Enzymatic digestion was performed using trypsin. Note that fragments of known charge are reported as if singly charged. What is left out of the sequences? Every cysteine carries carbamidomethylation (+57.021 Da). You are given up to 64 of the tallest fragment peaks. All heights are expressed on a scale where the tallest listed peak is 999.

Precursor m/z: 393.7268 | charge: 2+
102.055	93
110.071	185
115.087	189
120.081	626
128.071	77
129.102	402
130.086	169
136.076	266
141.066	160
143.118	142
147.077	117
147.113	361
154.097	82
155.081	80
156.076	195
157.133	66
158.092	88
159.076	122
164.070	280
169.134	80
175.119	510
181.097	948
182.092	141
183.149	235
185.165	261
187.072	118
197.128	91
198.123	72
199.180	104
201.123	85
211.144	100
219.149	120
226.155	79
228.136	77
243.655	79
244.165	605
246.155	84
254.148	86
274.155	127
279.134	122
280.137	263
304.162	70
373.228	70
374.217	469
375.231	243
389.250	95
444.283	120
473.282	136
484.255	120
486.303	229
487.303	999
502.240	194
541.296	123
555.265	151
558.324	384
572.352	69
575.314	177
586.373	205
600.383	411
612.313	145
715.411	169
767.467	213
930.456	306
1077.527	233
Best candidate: ADLLQAR (moderate); or EGLIQAR (very weak); or AELVQAR (very weak)
The fragments do not clearly separate these candidates.
Measured neutral mass: 785.439 Da
Assignments for the leading candidate: 487.303 is y4, 175.119 is y1, 374.217 is y3, 600.383 is y5, 715.411 is y6, 541.296 is b5, 159.076 is a2, 187.072 is b2, 158.092 is y1-17, 246.155 is y2